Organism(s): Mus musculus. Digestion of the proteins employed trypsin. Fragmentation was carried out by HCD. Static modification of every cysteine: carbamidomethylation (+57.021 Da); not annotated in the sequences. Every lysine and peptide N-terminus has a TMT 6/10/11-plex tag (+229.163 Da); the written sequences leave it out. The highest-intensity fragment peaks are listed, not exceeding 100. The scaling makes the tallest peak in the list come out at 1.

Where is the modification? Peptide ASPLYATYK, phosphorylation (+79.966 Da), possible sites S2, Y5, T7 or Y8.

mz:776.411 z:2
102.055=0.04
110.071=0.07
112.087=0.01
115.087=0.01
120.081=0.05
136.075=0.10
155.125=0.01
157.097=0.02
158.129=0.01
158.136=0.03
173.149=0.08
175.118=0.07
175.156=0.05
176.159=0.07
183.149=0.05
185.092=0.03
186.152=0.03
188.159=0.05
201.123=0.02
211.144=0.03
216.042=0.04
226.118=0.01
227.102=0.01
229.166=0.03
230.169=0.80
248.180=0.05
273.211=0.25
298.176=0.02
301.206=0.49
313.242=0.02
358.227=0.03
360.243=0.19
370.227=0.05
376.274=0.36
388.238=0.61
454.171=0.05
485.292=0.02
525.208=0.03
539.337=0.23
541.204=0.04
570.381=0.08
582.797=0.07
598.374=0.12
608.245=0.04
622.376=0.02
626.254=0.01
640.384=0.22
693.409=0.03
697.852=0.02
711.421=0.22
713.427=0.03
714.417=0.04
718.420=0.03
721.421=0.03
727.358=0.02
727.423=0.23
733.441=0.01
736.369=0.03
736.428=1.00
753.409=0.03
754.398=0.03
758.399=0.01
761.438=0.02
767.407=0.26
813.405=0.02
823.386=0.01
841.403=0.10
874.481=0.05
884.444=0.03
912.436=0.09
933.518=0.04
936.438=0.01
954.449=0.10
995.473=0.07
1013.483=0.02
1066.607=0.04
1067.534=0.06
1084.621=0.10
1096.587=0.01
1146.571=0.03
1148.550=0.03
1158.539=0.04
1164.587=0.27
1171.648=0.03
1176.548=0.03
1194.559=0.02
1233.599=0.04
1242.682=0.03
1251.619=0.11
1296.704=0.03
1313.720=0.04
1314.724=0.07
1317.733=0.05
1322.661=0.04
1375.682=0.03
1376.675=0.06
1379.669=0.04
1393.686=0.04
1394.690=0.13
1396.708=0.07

For y3 at 640.384, y4 at 711.421 and b5 at 841.403, Y5 gives a match and placement on T7 gives none. Looking at b2 at 388.238, b4 at 598.374 and y7 at 1164.587, the match is with Y5, not with S2. Agreement with y2 at 539.337, y3 at 640.384 and y4 at 711.421 is found for Y5 but not for Y8. The residue carrying it is Y5: ASPLY(+79.97)ATYK.

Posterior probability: 99%
Fragment annotation:
mz,ion
376.274,y1
539.337,y2
640.384,y3
711.421,y4
954.449,y5
1067.534,y6
1164.587,y7
582.797,y7^2+
1251.619,y8
301.206,b1
388.238,b2
485.292,b3
598.374,b4
841.403,b5
912.436,b6
1013.483,b7
1176.548,b8
622.376,y3-18
693.409,y4-18
936.438,y5-18
1146.571,y7-18
1233.599,y8-18
370.227,b2-18
823.386,b5-18
995.473,b7-18
1158.539,b8-18
273.211,a1
360.243,a2
570.381,a4
813.405,a5
884.444,a6
1148.550,a8
727.423,precursor-98^2+
767.407,precursor-18^2+
157.097,SP-28 internal
183.149,PL-28 internal
185.092,SP internal
211.144,PL internal
298.176,SPL internal
454.171,PLY(+79.97) internal
525.208,PLY(+79.97)A internal
541.204,SPLY(+79.97) internal
626.254,PLY(+79.97)AT internal
136.075,Imm-Y
216.042,Imm-Y(ph)
230.169,tag ion